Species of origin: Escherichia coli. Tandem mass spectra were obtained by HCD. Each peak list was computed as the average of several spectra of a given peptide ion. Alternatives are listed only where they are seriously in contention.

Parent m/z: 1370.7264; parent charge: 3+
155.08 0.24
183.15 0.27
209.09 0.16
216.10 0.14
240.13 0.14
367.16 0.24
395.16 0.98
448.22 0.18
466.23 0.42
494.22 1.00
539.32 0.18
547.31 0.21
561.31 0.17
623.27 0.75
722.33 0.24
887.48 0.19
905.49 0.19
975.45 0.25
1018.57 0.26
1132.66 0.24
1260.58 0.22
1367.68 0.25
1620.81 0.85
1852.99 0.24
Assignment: Q(pyro)PGEVEVPVIGGHSGVTILPLLSQVPGVSFTEQEVADLTK
Posterior probability: 0.60
Fragment annotation:
int(PG): 155.08
b2+: 209.09
int(SQ): 216.10
a4+: 367.16
b4+: 395.16
a5+: 466.23
b5+: 494.22
int(PLLSQ): 539.32
y5+: 547.31
int(PVIGGH): 561.31
b6+: 623.27
b7+: 722.33
y12+: 1367.68
y15+: 1620.81
b19+: 1852.99